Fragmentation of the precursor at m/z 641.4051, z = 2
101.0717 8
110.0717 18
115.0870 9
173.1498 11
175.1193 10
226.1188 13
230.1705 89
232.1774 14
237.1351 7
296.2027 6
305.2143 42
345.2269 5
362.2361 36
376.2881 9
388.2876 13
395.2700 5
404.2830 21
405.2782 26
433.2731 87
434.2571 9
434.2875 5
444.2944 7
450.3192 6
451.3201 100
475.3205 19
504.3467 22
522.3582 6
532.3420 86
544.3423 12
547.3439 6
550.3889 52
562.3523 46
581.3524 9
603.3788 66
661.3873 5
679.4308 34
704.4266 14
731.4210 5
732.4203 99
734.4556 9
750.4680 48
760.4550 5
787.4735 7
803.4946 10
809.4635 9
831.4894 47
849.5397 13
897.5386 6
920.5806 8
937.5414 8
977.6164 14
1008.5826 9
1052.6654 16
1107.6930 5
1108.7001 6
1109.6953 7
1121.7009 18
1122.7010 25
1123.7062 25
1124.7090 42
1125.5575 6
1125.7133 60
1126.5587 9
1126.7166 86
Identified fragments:
451.3201 → y1
550.3889 → y2
679.4308 → y3
750.4680 → y4
849.5397 → y5
920.5806 → y6
362.2361 → b1
433.2731 → b2
532.3420 → b3
603.3788 → b4
732.4203 → b5
831.4894 → b6
405.2782 → a2
504.3467 → a3
704.4266 → a5
803.4946 → a6
305.2143 → cleaved tag
Putative peptide: [+304.2071]-GAVAEVK[+304.2071]
Confidence: 99%
Modified residues: a TMTpro tag on the N-terminus and a TMTpro tag on K7; Molecular formula: C45[13C]14H102N10[15N]4O16; Calculated monoisotopic mass: 1280.7949 Da; Intensity explained: 51%
Further peaks fit a co-eluting peptide: [+304.2071]-VASPQQAQEVHVAVR (3+, m/z 641.70): y1 175.1193, y3 345.2269, y4 444.2944, b2 475.3205, b3 562.3523, y5 581.3524, y7 809.4635

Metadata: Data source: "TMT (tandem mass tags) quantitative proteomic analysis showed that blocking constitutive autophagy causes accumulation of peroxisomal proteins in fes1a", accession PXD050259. The sample originates from Arabidopsis thaliana. Sample conditions: material: seedlings; medium: MS solid medium. The proteins had been digested by trypsin. Spectra were recorded on Q Exactive HF using HCD fragmentation.